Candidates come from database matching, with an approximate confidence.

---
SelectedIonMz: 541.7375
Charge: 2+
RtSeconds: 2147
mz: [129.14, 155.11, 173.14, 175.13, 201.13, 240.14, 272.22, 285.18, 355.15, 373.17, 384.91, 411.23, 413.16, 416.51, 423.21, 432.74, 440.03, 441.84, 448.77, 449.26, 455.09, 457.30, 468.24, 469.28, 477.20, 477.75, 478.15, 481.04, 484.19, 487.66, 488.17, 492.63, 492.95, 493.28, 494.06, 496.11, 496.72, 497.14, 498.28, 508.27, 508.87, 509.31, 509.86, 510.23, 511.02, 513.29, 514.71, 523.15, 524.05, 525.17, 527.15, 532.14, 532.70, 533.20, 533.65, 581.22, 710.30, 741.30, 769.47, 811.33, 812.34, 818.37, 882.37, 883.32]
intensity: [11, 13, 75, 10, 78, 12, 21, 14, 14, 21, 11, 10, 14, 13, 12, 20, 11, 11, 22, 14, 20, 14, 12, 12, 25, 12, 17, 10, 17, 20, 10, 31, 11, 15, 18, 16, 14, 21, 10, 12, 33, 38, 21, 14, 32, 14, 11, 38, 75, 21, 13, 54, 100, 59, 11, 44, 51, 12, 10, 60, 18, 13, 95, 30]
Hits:
#1 AEATESAM(+15.99)EK, near certain
Modified residues: oxidation on M8
Chemical formula: C42H71N11O20S
Monoisotopic mass: 1081.4598 Da
Share of listed intensity explained: 43%
Bonds covered: 5 of 9
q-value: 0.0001
Protein: Heterogeneous nuclear ribonucleoproteins A2/B1 (Hnrnpa2b1, A0ABA7IW04)
Taxon: Mus musculus
Stretches of unproven order: A1-E2, S6-A7, M8-K10
Peak identities:
m/z 532.70: p-18^2
m/z 882.37: y8
m/z 201.13: b2
m/z 173.14: a2
m/z 811.33: y7
m/z 710.30: y6
m/z 581.22: y5
m/z 883.32: y8 iso1
m/z 477.20: y4-17
m/z 373.17: b4
m/z 272.22: b3
m/z 812.34: y7 iso1
m/z 484.19: b5-18
m/z 355.15: b4-18
m/z 423.21: y3
m/z 129.14: y1-18
m/z 441.84: y8^2

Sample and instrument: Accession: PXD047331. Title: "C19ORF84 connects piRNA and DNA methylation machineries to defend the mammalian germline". Organism(s): Mus musculus. Protease for the digest: trypsin. Acquisition: HCD on Orbitrap Fusion Lumos. Expect fragment mass errors of up to 0.5 m/z.